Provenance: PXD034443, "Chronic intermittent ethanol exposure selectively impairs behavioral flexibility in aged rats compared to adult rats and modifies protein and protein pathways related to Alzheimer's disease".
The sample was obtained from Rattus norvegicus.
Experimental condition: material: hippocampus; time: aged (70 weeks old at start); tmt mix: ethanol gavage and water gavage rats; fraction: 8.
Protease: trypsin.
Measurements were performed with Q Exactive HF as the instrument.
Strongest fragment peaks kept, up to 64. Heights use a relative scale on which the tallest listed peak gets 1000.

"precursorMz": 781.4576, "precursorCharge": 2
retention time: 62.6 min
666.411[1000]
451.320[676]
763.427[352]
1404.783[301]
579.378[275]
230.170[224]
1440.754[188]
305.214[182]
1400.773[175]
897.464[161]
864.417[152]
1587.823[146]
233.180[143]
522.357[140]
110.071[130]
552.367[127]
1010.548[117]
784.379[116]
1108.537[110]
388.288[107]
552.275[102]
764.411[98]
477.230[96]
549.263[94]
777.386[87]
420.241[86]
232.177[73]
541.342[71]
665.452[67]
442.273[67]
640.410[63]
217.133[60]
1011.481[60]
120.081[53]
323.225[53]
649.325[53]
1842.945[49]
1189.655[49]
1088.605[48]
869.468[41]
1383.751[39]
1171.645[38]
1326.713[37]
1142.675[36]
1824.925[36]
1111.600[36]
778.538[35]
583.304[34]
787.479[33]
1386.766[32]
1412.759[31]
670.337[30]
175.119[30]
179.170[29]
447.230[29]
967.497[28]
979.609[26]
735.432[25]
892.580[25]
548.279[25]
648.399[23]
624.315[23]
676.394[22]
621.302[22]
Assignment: (+304.21)-DYSNLITK(+304.21)
ID confidence: very high
Competing matches: none in contention
Mods: a TMTpro tag on the N-terminus and a TMTpro tag on K8
Elemental formula: C58[13C]14H118N12[15N]4O21
Monoisotopic mass: 1560.9009 Da
Matched intensity: 26%
Bonds covered: 7 of 7
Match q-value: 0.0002
Source protein: Phospholipase D2 (Pld2, P70498)
Position in protein: 510-517
Taxon: Rattus norvegicus
Peak labels:
mz,ion
305.214,cleaved tag
420.241,b1+
451.320,y1+
552.367,y2+
583.304,b2+
665.452,y3+
670.337,b3+
778.538,y4+
784.379,b4+
869.468,a5+
892.580,y5+
897.464,b5+
979.609,y6+
1010.548,b6+
1111.600,b7+
1142.675,y7+
Likely also present: (+304.21)-HVVFTAETHNFPTGVAPFSGATTGTGGR (4+), giving y1+ 175.119, y5+ 447.230, b2+ 541.342, y6+ 548.279, b3+ 640.410, y7+ 649.325, y9+ 777.386, b4+ 787.479, y10+ 864.417, y11+ 1011.481, b7+ 1088.605, y12+ 1108.537, b8+ 1189.655, b9+ 1326.713, b10+ 1440.754, b11+ 1587.823, b14+ 1842.945